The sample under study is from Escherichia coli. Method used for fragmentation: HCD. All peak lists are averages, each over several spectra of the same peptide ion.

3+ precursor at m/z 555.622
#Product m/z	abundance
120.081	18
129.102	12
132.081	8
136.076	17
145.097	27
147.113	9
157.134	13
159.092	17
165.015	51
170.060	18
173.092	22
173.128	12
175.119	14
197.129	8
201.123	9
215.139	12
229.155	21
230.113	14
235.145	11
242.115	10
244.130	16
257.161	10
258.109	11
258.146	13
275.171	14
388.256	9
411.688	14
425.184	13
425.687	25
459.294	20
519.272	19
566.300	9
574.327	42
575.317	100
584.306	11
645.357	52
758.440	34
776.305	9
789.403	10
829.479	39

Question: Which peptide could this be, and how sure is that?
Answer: TASITGAC[Dioxidation]VALADALQK
Estimated confidence: confident

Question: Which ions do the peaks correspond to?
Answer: 147.11: y1; 275.17: y2; 388.26: y3; 459.29: y4; 645.36: y6; 758.44: y7; 829.48: y8; 173.09: b2; 129.10: y1-18; 257.16: y2-18; 258.15: y2-17; 242.12: b3-18; 584.31: b7-18; 145.10: a2; 230.11: internal-TGA; 258.11: internal-ADA